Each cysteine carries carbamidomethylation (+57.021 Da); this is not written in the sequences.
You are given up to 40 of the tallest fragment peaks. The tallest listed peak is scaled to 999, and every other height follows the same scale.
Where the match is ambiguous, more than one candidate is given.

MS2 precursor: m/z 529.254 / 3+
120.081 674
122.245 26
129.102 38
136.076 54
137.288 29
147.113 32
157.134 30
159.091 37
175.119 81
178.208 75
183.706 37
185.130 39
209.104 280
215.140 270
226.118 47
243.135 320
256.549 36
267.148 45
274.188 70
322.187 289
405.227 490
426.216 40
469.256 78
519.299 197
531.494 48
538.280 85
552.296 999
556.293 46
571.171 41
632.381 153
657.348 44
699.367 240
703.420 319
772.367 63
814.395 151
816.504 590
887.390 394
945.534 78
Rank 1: AHIFSTDDFFMVR
Posterior probability: 99%
Also possible: n/a
Mods: none
Molecular formula: C73H104N18O20S
Order taken from the database: A1-H2, T6-D7
Peak annotations:
- y4, 552.296
- imm F, 120.081
- y3, 405.227
- b8, 887.390
- b3, 322.187
- b2, 209.104
- y5, 699.367
- y6, 814.395
- b5-H2O, 538.280
- y1, 175.119
- b4, 469.256
- y2, 274.188
- b7, 772.367
- b5, 556.293

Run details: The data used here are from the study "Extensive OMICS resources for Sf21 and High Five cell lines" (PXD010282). The study's record names Spodoptera frugiperda and Trichoplusia ni. Cell pellets lysed by sonication in RapiGest, reduced/alkylated, TCA precipitated, LysC/trypsin digested, HLB desalted, offline high-pH RP fractionation into 10 pooled fractions; nanoLC-MS/MS DDA HCD on Orbitrap Fusion Lumos. Sample conditions: strain: High Five; material: cells; extract: tryptic peptides, high pH reversed-phase prefractionated; method: MaxQuant Andromeda peak list, HCD FTMS. Proteolysis: trypsin. The peak lists were processed by MaxQuant, which moves fragments of known charge to their 1+ m/z.